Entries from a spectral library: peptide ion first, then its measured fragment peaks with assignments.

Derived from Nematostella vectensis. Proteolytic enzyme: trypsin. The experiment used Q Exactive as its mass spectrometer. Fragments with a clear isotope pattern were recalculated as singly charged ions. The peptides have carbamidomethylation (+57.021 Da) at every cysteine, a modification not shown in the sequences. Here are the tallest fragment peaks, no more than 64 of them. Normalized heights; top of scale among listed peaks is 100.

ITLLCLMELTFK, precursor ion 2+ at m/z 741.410
1) 104.0529	3% "Imm-M"
2) 110.0718	8%
3) 120.0810	31% "Imm-F"
4) 129.1024	25% "y1-18"
5) 130.0653	3%
6) 133.0431	12% "Imm-C(cam)"
7) 136.0756	17%
8) 142.1229	3%
9) 147.1128	4% "y1"
10) 159.0775	7%
11) 159.0916	81%
12) 166.0535	9%
13) 171.1130	3%
14) 175.1193	10%
15) 176.0486	13%
16) 187.0868	4%
17) 187.1439	15% "a2"
18) 197.1286	16% "b2-18"
19) 199.1808	3%
20) 201.1232	18%
21) 204.0435	28%
22) 215.1388	14% "b2"
23) 223.0752	12%
24) 226.1192	11%
25) 229.1181	12%
26) 242.1495	4%
27) 261.1568	3%
28) 267.1499	6%
29) 272.1745	11%
30) 274.1201	6%
31) 277.1187	7%
32) 294.1828	3% "y2"
33) 300.1709	10%
34) 310.2123	23% "b3-18"
35) 317.1286	39%
36) 375.1991	8%
37) 376.1879	4% "y6-17^2+"
38) 388.1645	53%
39) 395.2311	3% "y3"
40) 415.1959	22%
41) 424.1896	4%
42) 476.2456	13%
43) 501.2512	11%
44) 637.3534	3% "y5"
45) 657.2941	10%
46) 724.4451	5%
47) 752.3966	7%
48) 768.3970	13% "y6"
49) 772.3774	3%
50) 817.3208	10%
51) 867.4138	15%
52) 881.4851	10% "y7"
53) 974.4952	4% "b8"
54) 980.5040	21%
55) 1041.5059	20% "y8"
56) 1042.5239	7%
57) 1093.5835	11%
58) 1100.4530	100%
59) 1102.4504	8%
60) 1154.5865	8% "y9"
61) 1155.6139	7%
62) 1164.6313	3%
63) 1165.6544	3%
64) 1171.4904	27%
Assignment confidence: 0.99

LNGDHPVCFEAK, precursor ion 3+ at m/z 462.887
1) 102.0553	8% "Imm-E"
2) 104.0533	10%
3) 110.0716	73% "Imm-H"
4) 120.0811	32% "Imm-F"
5) 129.1022	56% "y1-18"
6) 130.0864	24% "y1-17"
7) 133.0428	4% "Imm-C(cam)"
8) 136.0755	37%
9) 147.1127	34% "y1"
10) 156.0771	8%
11) 169.1339	8% "internal PV-28"
12) 172.0720	7% "internal NG"
13) 175.1193	3%
14) 183.0983	3%
15) 183.1126	25%
16) 194.0803	3%
17) 197.1280	4% "internal PV"
18) 200.1390	12% "a2"
19) 211.1072	9% "b2-17"
20) 218.1498	48% "y2"
21) 225.0995	4% "internal DH-28"
22) 228.1341	8% "b2"
23) 236.0668	3%
24) 251.1500	11%
25) 253.0931	7% "internal DH"
26) 267.1153	7%
27) 277.1184	7% "internal FE"
28) 283.1436	14%
29) 292.1046	12%
30) 310.1146	18% "internal GDH"
31) 347.1910	4% "y3"
32) 350.2177	19%
33) 357.1597	9% "internal PVC"
34) 379.1357	8%
35) 385.2176	3%
36) 396.1621	10%
37) 407.1289	15%
38) 424.1573	21% "internal NGDH"
39) 437.1473	3% "internal CFE"
40) 453.2350	3%
41) 485.2375	6% "y8-18^2+"
42) 585.2540	4% "b10^2+"
43) 613.3289	11%
44) 631.3497	9%
45) 633.2672	7% "internal PVCFE"
46) 654.2925	17% "y5"
47) 704.3068	7% "internal PVCFEA"
48) 753.3569	9% "y6"
49) 760.3983	3%
50) 780.3005	4%
51) 786.4131	2%
52) 795.3893	3%
53) 850.4117	100% "y7"
54) 850.4182	17%
55) 942.3776	3%
56) 987.4729	29% "y8"
57) 1039.3978	3%
58) 1056.4152	13%
59) 1127.4459	3%
60) 1141.5104	10% "y10-18"
61) 1159.5166	27% "y10"
62) 1238.5233	24%
63) 1256.5363	56% "y11-17"
64) 1273.5623	69% "y11"
Assignment confidence: 0.99

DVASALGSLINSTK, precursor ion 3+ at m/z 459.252
1) 116.0343	1%
2) 117.0663	1%
3) 120.0808	3%
4) 127.0865	7%
5) 129.1024	7% "y1-18"
6) 131.0816	7% "internal AS-28"
7) 136.0761	1%
8) 141.0657	5% "internal AS-18"
9) 142.0862	6%
10) 143.1169	1% "internal VA-28"
11) 147.1128	6% "y1"
12) 157.1333	6% "internal AL-28"
13) 159.0765	6% "internal AS"
14) 167.0814	6%
15) 169.0974	2%
16) 171.1131	1% "internal VA"
17) 173.1284	7% "internal SL-28"
18) 175.1187	2%
19) 185.1284	3% "internal AL"
20) 187.1077	100% "a2"
21) 199.1803	5% "internal LI-28"
22) 201.1234	2% "internal SL"
23) 203.1203	1%
24) 212.1026	25% "internal ASA-18"
25) 215.1023	22% "b2"
26) 227.1746	2% "internal LI"
27) 230.1127	9% "internal ASA"
28) 240.1337	3%
29) 248.1609	6% "y2"
30) 251.1622	1%
31) 258.1440	2% "a3"
32) 285.1198	2%
33) 286.1403	6% "b3"
34) 289.1605	2%
35) 311.1706	2%
36) 315.2021	2%
37) 317.1800	1% "y3-18"
38) 325.2239	1%
39) 335.1936	11% "y3"
40) 335.2270	1%
41) 343.1964	2% "internal ASAL"
42) 355.1617	12% "b4-18"
43) 373.1700	1% "b4"
44) 388.2295	7%
45) 398.2043	2%
46) 401.2248	2% "y8-18^2+"
47) 426.1965	12% "b5-18"
48) 431.2236	2% "y4-18"
49) 432.2092	3% "y4-17"
50) 444.2120	4% "b5"
51) 449.2355	32% "y4"
52) 501.3137	5%
53) 511.2773	1%
54) 546.2969	1%
55) 557.2960	1% "b6"
56) 562.3191	40% "y5"
57) 629.3771	2%
58) 663.6943	1%
59) 675.4013	10% "y6"
60) 762.4330	5% "y7"
61) 801.4467	14% "y8-18"
62) 819.4578	32% "y8"
63) 914.5250	4% "y9-18"
64) 932.5333	5% "y9"
Assignment confidence: 0.99

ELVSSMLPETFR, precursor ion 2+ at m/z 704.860
1) 102.0553	5% "a1"
2) 104.0531	7% "Imm-M"
3) 110.0716	21%
4) 120.0810	21% "Imm-F"
5) 129.1024	17%
6) 130.0653	5%
7) 130.0867	5%
8) 136.0757	23%
9) 143.1182	6%
10) 147.1126	8%
11) 159.0918	18%
12) 171.1126	6%
13) 175.1191	10% "y1"
14) 183.1494	10% "internal LP-28"
15) 187.1076	7% "internal VS"
16) 197.1285	12%
17) 200.1392	6%
18) 201.1230	5%
19) 203.0666	5%
20) 211.1443	6% "internal LP"
21) 215.1389	60% "a2"
22) 225.1233	11% "b2-18"
23) 228.1339	10%
24) 243.1339	59% "b2"
25) 288.1058	7%
26) 292.1287	8%
27) 296.1962	7%
28) 299.0984	8%
29) 299.1717	10%
30) 317.1088	21%
31) 324.1914	15% "b3-18"
32) 342.2019	7% "b3"
33) 349.1503	11%
34) 389.2388	6%
35) 402.1983	6%
36) 411.2234	5% "b4-18"
37) 423.2353	8% "y3"
38) 430.1940	10%
39) 456.2091	6%
40) 462.2343	7%
41) 480.2445	6%
42) 484.2061	5%
43) 501.2280	12%
44) 614.3098	6%
45) 629.2996	6% "b6-18"
46) 632.3081	6% "y5-17"
47) 648.3197	21%
48) 649.3303	100% "y5"
49) 762.4142	36% "y6"
50) 795.3884	33%
51) 893.4539	25% "y7"
52) 908.4708	35%
53) 947.5118	13%
54) 979.5079	24%
55) 980.4926	42% "y8"
56) 995.5018	7%
57) 1067.5178	85% "y9"
58) 1092.5922	6%
59) 1166.5878	25% "y10"
60) 1320.6313	6%
61) 1407.6267	5%
62) 1439.7030	8%
63) 1467.7026	13%
64) 1653.7755	8%
Assignment confidence: 0.99

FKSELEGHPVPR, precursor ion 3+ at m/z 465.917
1) 102.0552	2% "Imm-E"
2) 104.0530	1%
3) 110.0715	22% "Imm-H"
4) 120.0810	24% "Imm-F"
5) 129.1023	100%
6) 130.0863	3%
7) 136.0758	5%
8) 147.1130	5%
9) 159.0763	1%
10) 167.0931	5% "internal GH-28"
11) 169.1338	3% "internal PV-28"
12) 171.0761	1%
13) 175.1183	6% "y1"
14) 189.0871	5% "internal SE-28"
15) 195.0877	6% "internal GH"
16) 197.1286	3% "internal PV"
17) 203.1213	3%
18) 217.0815	12% "internal SE"
19) 231.1491	3%
20) 234.6497	8% "y4^2+"
21) 243.1331	3% "internal EL"
22) 248.1601	1%
23) 255.1453	5% "y2-17"
24) 259.1451	2% "b2-17"
25) 272.1714	14% "y2"
26) 275.2092	1%
27) 276.1707	9% "b2"
28) 303.1790	3% "y5^2+"
29) 306.6691	1%
30) 330.1659	4% "internal SEL"
31) 331.6901	4% "y6^2+"
32) 363.2019	1% "b3"
33) 371.2402	1% "y3"
34) 377.1970	1%
35) 391.1981	1%
36) 396.2116	1% "y7^2+"
37) 459.9150	1% "parent-18^3+"
38) 468.2925	64% "y4"
39) 508.2679	3% "y9-18^2+"
40) 539.2612	3%
41) 544.2708	1%
42) 566.2531	1%
43) 569.2684	1%
44) 578.2728	4%
45) 584.2971	1%
46) 605.3514	5% "y5"
47) 624.8373	7% "y11^2+"
48) 625.2861	7%
49) 634.8195	3%
50) 635.3088	1%
51) 653.2898	7%
52) 657.3421	1%
53) 662.3754	10% "y6"
54) 773.3810	1% "b7-18"
55) 791.4125	9% "y7"
56) 900.4554	7%
57) 904.4985	20% "y8"
58) 1033.5413	7% "y9"
59) 1102.5566	2% "y10-18"
60) 1120.5741	62% "y10"
61) 1231.6426	3% "y11-17"
62) 1248.6687	7% "y11"
63) 1395.7390	16% "parent"
Assignment confidence: 0.99